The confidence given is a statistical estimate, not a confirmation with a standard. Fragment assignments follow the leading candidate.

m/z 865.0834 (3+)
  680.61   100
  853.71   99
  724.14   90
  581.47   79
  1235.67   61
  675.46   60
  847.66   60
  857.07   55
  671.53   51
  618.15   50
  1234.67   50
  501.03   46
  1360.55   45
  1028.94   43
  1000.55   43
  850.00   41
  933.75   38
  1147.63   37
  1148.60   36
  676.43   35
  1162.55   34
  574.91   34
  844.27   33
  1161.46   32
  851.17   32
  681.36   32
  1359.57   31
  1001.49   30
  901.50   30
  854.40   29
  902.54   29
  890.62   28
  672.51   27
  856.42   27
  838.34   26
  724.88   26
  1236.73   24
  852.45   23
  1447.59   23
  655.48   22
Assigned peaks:
y10	1161.46
y10(2+)	581.47
y12 +PT	1359.57
y12(2+)	680.61
y13(2+) +S	724.14
b4	675.46
b6 +PE	901.50
b7 +V	1000.55
b8 +F	1147.63
b9 +S	1234.67
y15-NH3(2+) or y15-H2O(2+)	838.34
b4 isotope	676.43
b7 isotope	1001.49
Best hit: [TMT6plex]-NALFPEVFSPTPDENSDQNSR
Probability correct: 90%
Modifications: a TMT 6/10/11-plex tag on the N-terminus; Formula: C109[13C]4H170N29[15N]O40; Theoretical neutral mass: 2592.2295 Da; Cleavages seen: 6 of 20; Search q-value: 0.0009; Measured neutral mass: 2592.228 Da; Residues the ladder does not order: N1-F4, P5-E6, P10-T11, P12-R21

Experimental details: Sample species: Homo sapiens. Digestion protease: trypsin. The spectra come from Orbitrap Fusion Lumos, and fragmentation was by CID. The fragment scans are low resolution (about ±0.5 m/z).